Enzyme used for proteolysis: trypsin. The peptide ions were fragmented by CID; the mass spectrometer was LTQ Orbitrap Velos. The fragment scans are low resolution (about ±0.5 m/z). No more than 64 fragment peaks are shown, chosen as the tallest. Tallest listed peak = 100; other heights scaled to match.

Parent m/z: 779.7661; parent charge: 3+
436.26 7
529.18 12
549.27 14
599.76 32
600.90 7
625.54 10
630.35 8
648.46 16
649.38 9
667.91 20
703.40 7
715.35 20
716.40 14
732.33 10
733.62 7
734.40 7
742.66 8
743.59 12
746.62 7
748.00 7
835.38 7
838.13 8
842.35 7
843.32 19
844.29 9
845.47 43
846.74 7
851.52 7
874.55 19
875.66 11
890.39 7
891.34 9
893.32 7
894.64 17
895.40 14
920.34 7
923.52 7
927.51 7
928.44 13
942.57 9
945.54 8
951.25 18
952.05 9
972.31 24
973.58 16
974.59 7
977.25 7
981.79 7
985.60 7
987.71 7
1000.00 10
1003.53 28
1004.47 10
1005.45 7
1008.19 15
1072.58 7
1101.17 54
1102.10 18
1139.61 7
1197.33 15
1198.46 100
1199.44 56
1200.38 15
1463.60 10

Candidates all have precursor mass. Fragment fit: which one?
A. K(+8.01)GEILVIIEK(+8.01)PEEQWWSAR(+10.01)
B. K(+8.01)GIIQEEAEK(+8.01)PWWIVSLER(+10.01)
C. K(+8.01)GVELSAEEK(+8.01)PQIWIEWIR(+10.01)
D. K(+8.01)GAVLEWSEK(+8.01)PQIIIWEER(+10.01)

Candidate A. b and y ion matches: 22 for A, 3 for B, 5 for C and 6 for D.

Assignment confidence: 0.99
Peak identities:
ion	m/z
b4	436.26
y4	529.18
b5	549.27
y9++	599.76
b6-H2O	630.35
b6	648.46
b6 iso1	649.38
y10++	667.91
y5	715.35
y11++	732.33
b13++	748.00
y6	843.32
y6 iso1	844.29
y13++	845.47
b8	874.55
b8 iso1	875.66
y15-H2O++	942.57
y15++	951.25
y7	972.31
b9-H2O	985.60
b9	1003.53
b9 iso1	1004.47
y16++	1008.19
y17++	1072.58
y18++	1101.17
b10	1139.61
y9	1198.46
y9 iso1	1199.44
y11	1463.60